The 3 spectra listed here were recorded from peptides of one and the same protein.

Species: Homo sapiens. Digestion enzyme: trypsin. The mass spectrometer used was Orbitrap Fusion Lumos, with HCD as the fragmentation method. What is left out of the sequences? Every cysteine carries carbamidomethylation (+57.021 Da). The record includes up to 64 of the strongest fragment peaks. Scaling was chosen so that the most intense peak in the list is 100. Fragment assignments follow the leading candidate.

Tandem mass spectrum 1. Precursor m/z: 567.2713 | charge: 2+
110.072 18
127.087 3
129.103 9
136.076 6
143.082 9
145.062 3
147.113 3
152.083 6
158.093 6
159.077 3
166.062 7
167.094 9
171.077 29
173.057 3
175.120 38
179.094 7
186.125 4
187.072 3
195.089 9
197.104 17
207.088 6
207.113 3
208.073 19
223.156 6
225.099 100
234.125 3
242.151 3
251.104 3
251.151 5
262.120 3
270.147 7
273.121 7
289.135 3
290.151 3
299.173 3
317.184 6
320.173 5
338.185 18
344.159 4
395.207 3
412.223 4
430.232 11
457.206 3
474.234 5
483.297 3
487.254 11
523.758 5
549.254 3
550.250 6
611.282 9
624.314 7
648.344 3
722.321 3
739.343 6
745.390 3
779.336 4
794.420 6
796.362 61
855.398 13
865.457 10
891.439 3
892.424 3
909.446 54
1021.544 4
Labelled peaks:
* 110.072 = Imm-H
* 136.076 = Imm-Y
* 158.093 = y1-NH3
* 159.077 = AD-CO internal
* 175.120 = y1
* 187.072 = AD internal
* 197.104 = a2
* 207.088 = b2-H2O
* 223.156 = HL-CO internal
* 225.099 = b2
* 251.104 = SY internal
* 251.151 = HL internal
* 273.121 = y2-NH3
* 290.151 = y2
* 299.173 = LGQ internal
* 320.173 = b3-H2O
* 338.185 = b3
* 344.159 = y3-NH3
* 395.207 = b4
* 523.758 = y9^2+
* 611.282 = y5
* 722.321 = y6-NH3
* 739.343 = y6
* 779.336 = y7-NH3
* 796.362 = y7
* 891.439 = y8-H2O
* 892.424 = y8-NH3
* 909.446 = y8
Interpretation: SHLGQSYADR
Estimated probability: 0.99

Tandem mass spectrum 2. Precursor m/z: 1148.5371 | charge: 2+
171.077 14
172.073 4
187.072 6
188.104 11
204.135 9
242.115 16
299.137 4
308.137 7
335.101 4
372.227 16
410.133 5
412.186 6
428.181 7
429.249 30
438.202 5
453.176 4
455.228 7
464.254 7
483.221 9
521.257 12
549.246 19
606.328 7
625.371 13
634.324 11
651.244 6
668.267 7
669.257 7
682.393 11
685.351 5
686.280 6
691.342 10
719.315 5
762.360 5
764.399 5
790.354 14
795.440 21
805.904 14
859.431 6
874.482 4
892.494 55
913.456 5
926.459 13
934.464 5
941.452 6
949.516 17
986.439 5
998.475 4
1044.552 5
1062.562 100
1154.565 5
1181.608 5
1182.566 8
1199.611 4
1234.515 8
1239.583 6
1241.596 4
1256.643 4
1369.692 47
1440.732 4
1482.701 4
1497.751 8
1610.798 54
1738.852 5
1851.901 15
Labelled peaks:
* 171.077 = P[Oxidation]G internal
* 172.073 = NG internal
* 187.072 = b2
* 204.135 = y2
* 242.115 = P[Oxidation]GA internal
* 299.137 = GAP[Oxidation]G internal
* 308.137 = P[Oxidation]GH internal
* 372.227 = y4
* 412.186 = P[Oxidation]GAP[Oxidation]G internal
* 429.249 = y5
* 438.202 = P[Oxidation]GPP[Oxidation]G internal
* 464.254 = PP[Oxidation]GPV internal
* 483.221 = P[Oxidation]GAP[Oxidation]GA internal
* 549.246 = P[Oxidation]GAP[Oxidation]GH internal
* 625.371 = y7
* 668.267 = b8-H2O
* 669.257 = b8-NH3
* 682.393 = y8
* 685.351 = y15^2+
* 686.280 = b8
* 795.440 = y9
* 805.904 = y18^2+
* 892.494 = y10
* 926.459 = y21^2+
* 949.516 = y11
* 1062.562 = y12
* 1234.515 = b14
* 1256.643 = y14
* 1369.692 = y15
* 1440.732 = y16
* 1497.751 = y17
* 1610.798 = y18
* 1738.852 = y20
* 1851.901 = y21
Interpretation: GENGSP[Oxidation]GAP[Oxidation]GAP[Oxidation]GHP[Oxidation]GPP[Oxidation]GPVGPAGK
Estimated probability: 0.90

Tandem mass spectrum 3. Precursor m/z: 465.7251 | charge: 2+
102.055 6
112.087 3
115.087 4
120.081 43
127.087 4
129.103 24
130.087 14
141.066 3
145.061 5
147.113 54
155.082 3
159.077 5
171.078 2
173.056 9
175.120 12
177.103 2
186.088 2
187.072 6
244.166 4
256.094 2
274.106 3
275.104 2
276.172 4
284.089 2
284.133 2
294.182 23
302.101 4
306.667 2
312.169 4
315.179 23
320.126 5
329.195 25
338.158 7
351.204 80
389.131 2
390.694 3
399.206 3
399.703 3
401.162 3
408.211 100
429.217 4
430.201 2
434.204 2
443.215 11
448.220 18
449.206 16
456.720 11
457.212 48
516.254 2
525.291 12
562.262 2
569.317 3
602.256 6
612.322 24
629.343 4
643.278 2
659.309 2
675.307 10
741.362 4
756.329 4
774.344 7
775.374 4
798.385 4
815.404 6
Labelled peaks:
* 102.055 = Imm-E
* 112.087 = Imm-R-NH3
* 127.087 = PG-CO internal
* 145.061 = a2
* 155.082 = PG internal
* 159.077 = GE-CO internal
* 173.056 = b2
* 175.120 = y1
* 187.072 = GE internal
* 274.106 = a3
* 284.089 = b3-H2O
* 302.101 = b3
* 306.667 = y6-NH3^2+
* 312.169 = y3-NH3
* 315.179 = y6^2+
* 329.195 = y3
* 389.131 = b4
* 399.206 = y8-H2O^2+
* 408.211 = y8^2+
* 456.720 = precursor-H2O^2+
* 457.212 = precursor-NH3^2+
* 525.291 = y5-NH3
* 602.256 = b6
* 612.322 = y6-NH3
* 741.362 = y7-NH3
* 756.329 = b8
* 798.385 = y8-NH3
Interpretation: DGESGRPGR
Estimated probability: 0.99

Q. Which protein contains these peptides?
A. Collagen alpha-1(III) chain (COL3A1, P02461).

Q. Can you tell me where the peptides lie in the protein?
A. SHLGQSYADR (33-42), DGESGRPGR (230-238), GENGSPGAPGAPGHPGPPGPVGPAGK (1035-1060).

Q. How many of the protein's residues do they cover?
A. They cover 45 of 1466 residues (3%).